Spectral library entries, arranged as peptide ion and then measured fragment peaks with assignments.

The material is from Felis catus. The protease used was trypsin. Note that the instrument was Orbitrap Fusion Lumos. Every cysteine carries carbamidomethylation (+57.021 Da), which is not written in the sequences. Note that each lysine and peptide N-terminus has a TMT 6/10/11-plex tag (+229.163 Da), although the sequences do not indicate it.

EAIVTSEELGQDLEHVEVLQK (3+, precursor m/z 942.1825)
- 101.071 | 187 (Imm-Q)
- 110.071 | 742 (Imm-H)
- 110.306 | 86
- 116.687 | 104
- 120.081 | 194
- 122.062 | 97
- 123.033 | 114
- 124.670 | 110
- 136.076 | 339
- 158.838 | 136
- 160.196 | 136
- 173.763 | 137
- 178.238 | 714
- 183.149 | 206
- 212.102 | 162
- 221.161 | 133
- 230.170 | 999 (intact tag)
- 248.181 | 201
- 264.077 | 143
- 326.172 | 251
- 354.351 | 159
- 359.212 | 237 (b1)
- 376.276 | 975 (y1)
- 410.206 | 171
- 430.253 | 202 (b2)
- 452.655 | 157
- 473.326 | 321
- 478.416 | 166
- 489.360 | 381
- 504.335 | 306 (y2)
- 536.285 | 264
- 543.335 | 503 (b3)
- 617.419 | 876 (y3)
- 630.105 | 148
- 642.404 | 258 (b4)
- 649.365 | 266
- 716.485 | 299 (y4)
- 743.451 | 246 (b5)
- 745.475 | 240
- 751.523 | 172
- 830.482 | 212 (b6)
- 844.541 | 263
- 845.531 | 905 (y5)
- 864.186 | 163
- 944.598 | 750 (y6)
- 959.530 | 262 (b7)
- 1011.078 | 193
- 1055.034 | 194 (b17²⁺)
- 1081.656 | 273 (y7)
- 1087.566 | 198
- 1088.567 | 511 (b8)
- 1249.008 | 181
- 1518.812 | 181
Reliability: 99%

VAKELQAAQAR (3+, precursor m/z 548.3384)
- 108.194 | 25
- 110.071 | 45
- 120.367 | 33
- 122.408 | 28
- 158.092 | 34 (y1-NH3)
- 175.119 | 102 (y1)
- 176.160 | 46
- 178.239 | 85
- 188.159 | 56
- 206.318 | 38
- 230.170 | 316 (intact tag)
- 235.689 | 41
- 237.172 | 41
- 271.143 | 46 (int. QAA)
- 292.708 | 41
- 301.207 | 49
- 301.243 | 66 (a1)
- 323.193 | 41
- 329.240 | 67 (b1)
- 371.720 | 51
- 376.277 | 108
- 379.270 | 77 (b3²⁺)
- 407.236 | 65
- 432.534 | 42
- 433.244 | 65
- 433.297 | 111
- 443.291 | 69
- 443.793 | 116 (b4²⁺)
- 461.240 | 105
- 494.803 | 268
- 500.334 | 83 (b5²⁺)
- 516.288 | 45 (y5)
- 516.329 | 127
- 526.646 | 53
- 539.300 | 160
- 542.332 | 56 (precursor-H2O³⁺)
- 544.365 | 122
- 564.363 | 157 (b6²⁺)
- 569.533 | 49
- 599.882 | 262 (b7²⁺)
- 617.361 | 150
- 635.402 | 100 (b8²⁺)
- 645.377 | 72
- 657.890 | 151 (y10²⁺)
- 707.423 | 176
- 720.327 | 46
- 734.432 | 71
- 734.935 | 98
- 742.432 | 53
- 742.941 | 570
- 743.441 | 999
- 757.430 | 178 (y7)
- 761.763 | 48
- 795.399 | 92
- 866.442 | 104
- 886.471 | 54 (y8)
- 924.839 | 48
- 937.477 | 328
- 939.479 | 202
- 940.488 | 210
- 998.940 | 50
- 1095.382 | 46
- 1326.741 | 83
- 1328.747 | 207
- 1332.781 | 53
Reliability: 99%

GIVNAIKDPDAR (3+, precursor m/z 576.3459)
- 110.071 | 17
- 112.087 | 14 (Imm-R-NH3)
- 116.071 | 11
- 158.092 | 21 (y1-NH3)
- 175.119 | 84 (y1)
- 175.156 | 11
- 178.240 | 18
- 186.153 | 15
- 187.107 | 11
- 188.160 | 12
- 211.118 | 12
- 213.087 | 15 (int. DP)
- 229.129 | 34 (y2-NH3)
- 230.170 | 207 (intact tag)
- 234.123 | 16
- 246.156 | 851 (y2)
- 249.170 | 18
- 287.192 | 56 (b1)
- 361.185 | 12 (y3)
- 372.281 | 61 (a2)
- 376.276 | 85
- 393.232 | 14
- 400.276 | 116 (b2)
- 409.624 | 10
- 433.297 | 14
- 441.210 | 27 (y4-NH3)
- 451.318 | 11
- 458.236 | 471 (y4)
- 473.291 | 20 (int. KD)
- 477.325 | 18
- 499.344 | 46 (b3)
- 506.318 | 46
- 520.252 | 12
- 544.314 | 30
- 547.345 | 22
- 554.991 | 74
- 563.889 | 24
- 570.674 | 15 (precursor-NH3³⁺)
- 586.379 | 16 (int. IKD)
- 599.408 | 40
- 605.381 | 17
- 613.386 | 63 (b4)
- 626.886 | 18 (b8-NH3²⁺)
- 634.896 | 13
- 635.400 | 999 (b8²⁺)
- 656.428 | 23 (a5)
- 657.415 | 21 (int. AIKD)
- 662.326 | 49
- 664.384 | 14 (y10²⁺)
- 666.348 | 30
- 675.402 | 18
- 684.424 | 68 (b5)
- 684.874 | 15
- 685.370 | 31 (int. KDPD)
- 692.937 | 10
- 705.446 | 31
- 715.753 | 18
- 716.419 | 10
- 732.924 | 23 (b10-NH3²⁺)
- 735.354 | 19
- 741.439 | 792 (b10²⁺)
- 749.435 | 40
- 752.449 | 32
- 752.919 | 10
- 771.455 | 36
- 776.442 | 13
- 776.951 | 33
- 784.952 | 57
- 785.455 | 110
- 785.953 | 180
- 794.459 | 14
- 795.386 | 18
- 797.509 | 41 (b6)
- 809.457 | 16
- 814.534 | 11
- 870.522 | 33
- 876.422 | 19
- 909.427 | 12
- 913.480 | 12
- 922.554 | 28
- 930.513 | 12 (y6)
- 983.529 | 18
- 993.588 | 41
- 994.591 | 105
- 996.600 | 110
- 998.634 | 14
- 1040.628 | 31
- 1082.602 | 23
- 1111.667 | 21
- 1112.666 | 30
- 1113.665 | 106
- 1323.744 | 18
- 1325.743 | 37
- 1326.752 | 47
- 1412.786 | 11
- 1416.808 | 12
Reliability: 99%

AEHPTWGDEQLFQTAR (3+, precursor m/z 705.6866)
- 101.070 | 84 (Imm-Q)
- 104.164 | 91
- 109.437 | 80
- 110.008 | 83
- 110.064 | 73
- 110.071 | 399 (Imm-H)
- 113.517 | 88
- 117.452 | 73
- 120.080 | 147 (Imm-F)
- 121.854 | 89
- 125.735 | 92
- 136.075 | 139
- 146.637 | 104
- 154.907 | 102
- 155.387 | 119
- 159.091 | 127 (Imm-W)
- 161.644 | 109
- 178.240 | 247
- 187.367 | 131
- 195.074 | 153
- 212.355 | 115
- 216.216 | 129
- 230.169 | 991 (intact tag)
- 248.181 | 154
- 352.144 | 132
- 374.202 | 286 (b5-H2O²⁺)
- 374.258 | 125
- 375.611 | 139
- 376.273 | 837
- 430.247 | 632 (b2)
- 434.201 | 135
- 445.246 | 196
- 453.242 | 156
- 458.279 | 355
- 473.326 | 525
- 475.260 | 176 (y4)
- 504.331 | 173
- 530.347 | 739
- 539.312 | 232 (a3)
- 567.305 | 920 (b3)
- 601.383 | 372
- 622.330 | 274 (y5)
- 632.394 | 182
- 641.859 | 169
- 654.400 | 191
- 659.331 | 240
- 672.408 | 999
- 673.872 | 745
- 673.935 | 677
- 699.749 | 726
- 716.407 | 169
- 732.380 | 165
- 735.408 | 257 (y6)
- 752.449 | 206
- 992.506 | 230 (y8)
- 995.524 | 239
- 1164.551 | 407 (y10)
- 1253.647 | 220
- 1254.643 | 673
- 1350.634 | 433 (y11)
- 1513.905 | 157
Reliability: 99%